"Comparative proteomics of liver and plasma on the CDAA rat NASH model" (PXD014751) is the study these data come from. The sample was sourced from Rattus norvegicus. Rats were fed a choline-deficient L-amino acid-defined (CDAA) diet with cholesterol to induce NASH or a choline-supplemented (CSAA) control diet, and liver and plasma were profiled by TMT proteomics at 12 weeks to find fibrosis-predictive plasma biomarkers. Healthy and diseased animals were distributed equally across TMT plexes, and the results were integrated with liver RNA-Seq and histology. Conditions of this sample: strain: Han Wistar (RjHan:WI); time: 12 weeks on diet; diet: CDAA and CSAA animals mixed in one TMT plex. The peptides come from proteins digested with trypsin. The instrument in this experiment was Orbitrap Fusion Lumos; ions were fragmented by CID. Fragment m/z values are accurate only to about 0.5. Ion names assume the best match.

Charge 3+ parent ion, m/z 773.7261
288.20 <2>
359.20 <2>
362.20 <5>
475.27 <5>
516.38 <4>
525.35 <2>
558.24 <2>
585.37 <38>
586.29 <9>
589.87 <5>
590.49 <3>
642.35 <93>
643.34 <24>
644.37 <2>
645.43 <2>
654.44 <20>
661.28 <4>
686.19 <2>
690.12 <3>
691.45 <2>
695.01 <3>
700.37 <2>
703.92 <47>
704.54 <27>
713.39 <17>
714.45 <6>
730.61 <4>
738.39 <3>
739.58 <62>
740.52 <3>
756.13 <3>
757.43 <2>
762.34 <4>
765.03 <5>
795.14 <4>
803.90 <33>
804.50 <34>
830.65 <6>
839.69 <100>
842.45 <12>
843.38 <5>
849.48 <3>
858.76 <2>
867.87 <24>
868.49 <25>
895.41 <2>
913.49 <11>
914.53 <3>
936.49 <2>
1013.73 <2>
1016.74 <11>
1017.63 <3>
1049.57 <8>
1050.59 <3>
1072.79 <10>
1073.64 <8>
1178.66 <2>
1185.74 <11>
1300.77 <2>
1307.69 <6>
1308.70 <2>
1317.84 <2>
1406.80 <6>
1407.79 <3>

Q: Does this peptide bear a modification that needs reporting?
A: Yes, namely a TMT 6/10/11-plex tag on the N-terminus.

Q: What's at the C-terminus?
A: That is arginine (R).

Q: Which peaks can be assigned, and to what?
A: [(288.20, "y2 +LR"), (585.37, "y5 +PEA"), (642.35, "y6 +G"), (713.39, "y7 +A"), (842.45, "y8 +E"), (913.49, "y9 +A"), (661.28, "b4"), (762.34, "b5 +T"), (849.48, "b6 +S"), (936.49, "b7 +S"), (1049.57, "b8 +I"), (1178.66, "b9 +E"), (1307.69, "b10 +E"), (654.44, "b10^2"), (1406.80, "b11 +V"), (703.92, "b11^2"), (739.58, "b12^2 +A"), (803.90, "b13^2 +E"), (839.69, "b14^2 +A"), (867.87, "b15^2 +G"), (1016.74, "b18^2 +PEA"), (1072.79, "b19^2 +L"), (695.01, "b11-H2O^2"), (586.29, "y5 13C"), (714.45, "y7 13C"), (843.38, "y8 13C"), (914.53, "y9 13C"), (1050.59, "b8 13C"), (1308.70, "b10 13C"), (1407.79, "b11 13C")]

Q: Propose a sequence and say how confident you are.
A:
1) (+229.16)-SSWATSSIEEVAEAGPEALR - 99%

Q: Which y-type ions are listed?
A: y2, y5, y6, y7, y8 and y9.

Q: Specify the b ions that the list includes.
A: b4, b5, b6, b7, b8, b9, b10, b11, b12, b13, b14, b15, b18 and b19.

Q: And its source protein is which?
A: 2-Hydroxyacid oxidase 1 (Hao1, B0BNF9), residues 108 to 127.

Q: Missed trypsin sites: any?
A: None present.